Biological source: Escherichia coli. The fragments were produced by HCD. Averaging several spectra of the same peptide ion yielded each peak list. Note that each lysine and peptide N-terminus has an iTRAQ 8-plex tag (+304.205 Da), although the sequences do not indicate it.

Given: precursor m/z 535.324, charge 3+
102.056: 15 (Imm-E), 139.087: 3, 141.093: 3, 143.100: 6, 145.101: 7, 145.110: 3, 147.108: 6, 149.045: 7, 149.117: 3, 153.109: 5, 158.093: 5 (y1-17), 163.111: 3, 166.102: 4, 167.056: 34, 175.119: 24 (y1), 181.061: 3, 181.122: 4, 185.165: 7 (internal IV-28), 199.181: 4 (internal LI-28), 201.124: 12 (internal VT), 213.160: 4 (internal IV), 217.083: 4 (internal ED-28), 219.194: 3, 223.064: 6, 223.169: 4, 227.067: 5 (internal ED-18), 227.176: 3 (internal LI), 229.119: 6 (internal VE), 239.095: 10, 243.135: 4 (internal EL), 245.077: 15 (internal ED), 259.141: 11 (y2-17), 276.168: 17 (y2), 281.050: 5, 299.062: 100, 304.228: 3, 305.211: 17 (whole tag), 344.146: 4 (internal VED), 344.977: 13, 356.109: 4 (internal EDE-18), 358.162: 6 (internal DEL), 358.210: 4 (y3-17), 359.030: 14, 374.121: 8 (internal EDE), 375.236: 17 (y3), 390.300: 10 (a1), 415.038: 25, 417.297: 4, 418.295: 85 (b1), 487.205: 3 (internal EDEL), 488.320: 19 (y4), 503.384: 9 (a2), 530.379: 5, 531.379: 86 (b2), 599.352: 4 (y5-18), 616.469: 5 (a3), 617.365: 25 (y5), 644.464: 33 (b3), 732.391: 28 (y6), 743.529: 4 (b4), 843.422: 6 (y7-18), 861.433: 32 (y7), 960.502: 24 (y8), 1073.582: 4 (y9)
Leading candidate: ILIVEDELVTR (almost certain)
Modifications: only the fixed ones | Chemical formula: C65[13C]7H126N17[15N]O22 | Calculated monoisotopic mass: 1602.9499 Da | Matched intensity: 67% | Cleavages seen: 10 of 10